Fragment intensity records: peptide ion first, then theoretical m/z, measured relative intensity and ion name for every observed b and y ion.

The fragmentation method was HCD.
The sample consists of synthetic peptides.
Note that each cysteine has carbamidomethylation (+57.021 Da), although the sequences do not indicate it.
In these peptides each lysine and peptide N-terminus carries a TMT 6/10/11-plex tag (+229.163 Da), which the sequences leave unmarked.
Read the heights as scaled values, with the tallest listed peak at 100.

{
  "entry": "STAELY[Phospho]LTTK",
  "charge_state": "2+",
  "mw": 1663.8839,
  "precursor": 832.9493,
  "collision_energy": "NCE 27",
  "ions": [[376.276, 100, "y_1"], [618.330, 81, "b_4"], [489.287, 64, "b_3"], [317.202, 60, "b_1"], [418.250, 56, "b_2"], [477.323, 54, "y_2"], [578.371, 46, "y_3"], [731.414, 39, "b_5"], [691.455, 33, "y_4"], [934.485, 31, "y_5"], [1047.569, 26, "y_6"], [974.443, 18, "b_6"], [1247.649, 16, "y_8"], [1087.527, 15, "b_7"], [1348.696, 15, "y_9"], [1176.611, 9, "y_7"], [1188.575, 5, "b_8"]]
}

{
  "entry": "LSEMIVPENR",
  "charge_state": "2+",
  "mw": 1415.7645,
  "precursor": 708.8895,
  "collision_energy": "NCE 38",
  "ions": [[289.162, 100, "y_2"], [690.369, 87, "b_4"], [803.453, 72, "b_5"], [175.119, 55, "y_1"], [559.329, 51, "b_3"], [515.257, 49, "y_4"], [343.254, 40, "b_1"], [902.522, 40, "b_6"], [1074.525, 30, "y_9"], [858.450, 21, "y_7"], [430.286, 19, "b_2"], [614.326, 15, "y_5"], [1242.660, 15, "b_9"], [727.410, 13, "y_6"], [987.493, 6, "y_8"], [1128.617, 4, "b_8"], [418.204, 2, "y_3"]]
}

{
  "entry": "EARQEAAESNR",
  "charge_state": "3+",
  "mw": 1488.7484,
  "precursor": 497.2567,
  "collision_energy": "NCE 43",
  "ions": [[175.119, 100, "y_1"], [566.279, 95, "y_10^2"], [376.194, 93, "y_3"], [647.311, 92, "y_6"], [557.788, 80, "b_8^2"], [576.274, 80, "y_5"], [359.213, 63, "b_1"], [293.679, 60, "b_3^2"], [422.230, 50, "b_5^2"], [505.237, 49, "y_4"], [493.267, 45, "b_7^2"], [457.748, 43, "b_6^2"], [658.326, 42, "b_10^2"], [430.250, 38, "b_2"], [776.353, 31, "y_7"], [904.412, 22, "y_8"], [601.304, 20, "b_9^2"], [357.708, 19, "b_4^2"], [586.351, 16, "b_3"]]
}

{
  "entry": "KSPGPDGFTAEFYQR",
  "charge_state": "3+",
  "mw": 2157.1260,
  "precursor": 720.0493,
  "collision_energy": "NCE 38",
  "ions": [[520.811, 100, "b_6^2"], [175.119, 45, "y_1"], [337.734, 37, "b_2^2"], [414.771, 32, "b_4^2"], [1118.526, 32, "y_9"], [773.419, 30, "b_11^2"], [549.321, 27, "b_7^2"], [613.309, 25, "y_4"], [622.856, 21, "b_8^2"], [708.898, 19, "b_10^2"], [587.428, 18, "b_1"], [673.379, 17, "b_9^2"], [294.218, 14, "b_1^2"], [813.389, 12, "y_6"], [914.437, 12, "y_7"], [466.241, 9, "y_3"], [742.352, 9, "y_5"], [303.178, 8, "y_2"], [674.460, 8, "b_2"], [828.534, 5, "b_4"], [846.953, 5, "b_12^2"], [1484.680, 5, "y_13"], [992.514, 4, "b_14^2"], [1061.505, 4, "y_8"], [1233.553, 4, "y_10"], [1330.606, 4, "y_11"], [1387.628, 4, "y_12"], [386.260, 3, "b_3^2"], [463.297, 3, "b_5^2"], [742.844, 2, "y_13^2"], [1040.614, 2, "b_6"], [1571.713, 2, "y_14"]]
}

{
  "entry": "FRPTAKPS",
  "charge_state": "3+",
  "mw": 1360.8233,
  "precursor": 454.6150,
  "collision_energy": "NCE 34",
  "ions": [[203.103, 100, "y_2"], [267.173, 36, "b_2^2"], [829.498, 27, "y_6"], [560.361, 23, "y_3"], [631.398, 19, "y_4"], [802.477, 17, "b_5"], [377.239, 12, "b_1"], [580.371, 12, "b_6^2"], [533.340, 8, "b_2"], [732.445, 8, "y_5"], [366.224, 5, "b_4^2"], [493.303, 5, "y_7^2"], [401.742, 3, "b_5^2"], [415.253, 3, "y_6^2"], [366.726, 2, "y_5^2"]]
}